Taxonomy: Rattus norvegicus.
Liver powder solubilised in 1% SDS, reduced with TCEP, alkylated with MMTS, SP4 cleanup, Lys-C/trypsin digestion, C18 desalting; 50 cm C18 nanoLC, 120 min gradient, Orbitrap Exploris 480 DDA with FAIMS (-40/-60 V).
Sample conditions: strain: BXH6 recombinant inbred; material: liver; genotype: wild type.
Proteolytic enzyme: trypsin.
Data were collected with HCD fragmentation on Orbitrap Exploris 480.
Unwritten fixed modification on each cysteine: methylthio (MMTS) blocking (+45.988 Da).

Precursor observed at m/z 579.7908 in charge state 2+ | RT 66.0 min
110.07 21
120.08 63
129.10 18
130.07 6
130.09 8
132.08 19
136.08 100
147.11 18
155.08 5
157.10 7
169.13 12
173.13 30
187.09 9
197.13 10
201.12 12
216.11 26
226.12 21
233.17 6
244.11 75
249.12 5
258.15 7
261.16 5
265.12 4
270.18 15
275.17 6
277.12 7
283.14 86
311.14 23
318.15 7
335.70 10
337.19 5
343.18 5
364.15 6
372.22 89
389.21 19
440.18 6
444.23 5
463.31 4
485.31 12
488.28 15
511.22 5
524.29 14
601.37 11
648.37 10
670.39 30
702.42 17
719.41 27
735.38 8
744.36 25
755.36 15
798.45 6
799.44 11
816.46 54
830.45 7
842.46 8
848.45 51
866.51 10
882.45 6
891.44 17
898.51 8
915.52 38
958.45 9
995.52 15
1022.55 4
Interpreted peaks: [(120.08, "imm(F)"), (129.10, "y1-H2O"), (130.09, "y1-NH3"), (136.08, "imm(Y)"), (147.11, "y1"), (226.12, "int PQ"), (249.12, "int FE-CO"), (258.15, "y2-NH3"), (275.17, "y2"), (277.12, "int FE"), (283.14, "a2"), (311.14, "b2"), (364.15, "int EAY"), (372.22, "y3"), (440.18, "b3"), (485.31, "y4"), (511.22, "b4"), (648.37, "y5"), (719.41, "y6"), (830.45, "y7-H2O"), (848.45, "y7"), (995.52, "y8")]
Possible identities:
1) YFEAYLPQK 90%
Mods: none
Chemical formula: C57H79N11O15
Mass error: -7.5 ppm
Explained intensity: 49%
Backbone bonds with an ion: 8 of 8
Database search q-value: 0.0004
Protein: 5-hydroxymethyl-dUMP N-hydrolase (Dnph1, O35820)
Organism: Rattus norvegicus
Neutral mass: 1157.567 Da
Looks chimeric with: GWVNTLVGGQK, 2+, precursor 579.82. Ions: b2 244.11, b3 343.18, y4 389.21, y5 488.28, y6 601.37, y7 702.42, y8 816.46, y9 915.52